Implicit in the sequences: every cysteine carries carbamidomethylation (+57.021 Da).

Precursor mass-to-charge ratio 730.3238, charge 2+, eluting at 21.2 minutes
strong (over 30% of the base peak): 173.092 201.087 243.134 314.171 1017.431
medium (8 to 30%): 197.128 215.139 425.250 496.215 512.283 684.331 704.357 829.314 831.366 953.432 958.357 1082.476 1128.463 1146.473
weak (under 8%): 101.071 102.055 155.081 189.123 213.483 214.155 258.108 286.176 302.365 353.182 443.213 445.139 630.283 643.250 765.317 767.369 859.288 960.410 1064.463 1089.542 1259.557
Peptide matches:
1. AEIEGEM(+15.99)GDSHVGL [99%]
Elemental formula: C59H94N16O25S; Intensity explained: 77%; Backbone bonds with an ion: 9 of 13; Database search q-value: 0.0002; Protein: Protein RecA (recA, Q05358); Residues: 153-166; Observed mass: 1458.633 Da; Peptide ends: one end was not made by the enzyme; Order not shown by the fragments: A1-E2, G8-D9, H11-V12, G13-L14
Fragment matches:
102.055 → E immonium
173.092 → a2
189.123 → y2
201.087 → b2
215.139 → int. EI-CO
243.134 → int. EI
286.176 → a3
314.171 → b3
425.250 → y4
443.213 → b4
512.283 → y5
630.283 → y12^2+
684.331 → y7
767.369 → y8-CH4SO
831.366 → y8
953.432 → y10-CH4SO
960.410 → y9
1017.431 → y10
1082.476 → y11-CH4SO
1128.463 → y11-H2O
1146.473 → y11
1259.557 → y12

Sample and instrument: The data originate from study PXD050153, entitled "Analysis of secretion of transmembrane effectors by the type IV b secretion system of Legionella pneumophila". The analysed material came from Legionella pneumophila. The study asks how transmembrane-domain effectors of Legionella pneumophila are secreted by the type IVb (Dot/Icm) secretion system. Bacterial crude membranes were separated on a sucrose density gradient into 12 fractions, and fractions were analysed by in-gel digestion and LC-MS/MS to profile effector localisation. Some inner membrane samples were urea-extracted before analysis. Protein digestion was performed with trypsin. The measurements used Q Exactive as the mass spectrometer and HCD for fragmentation.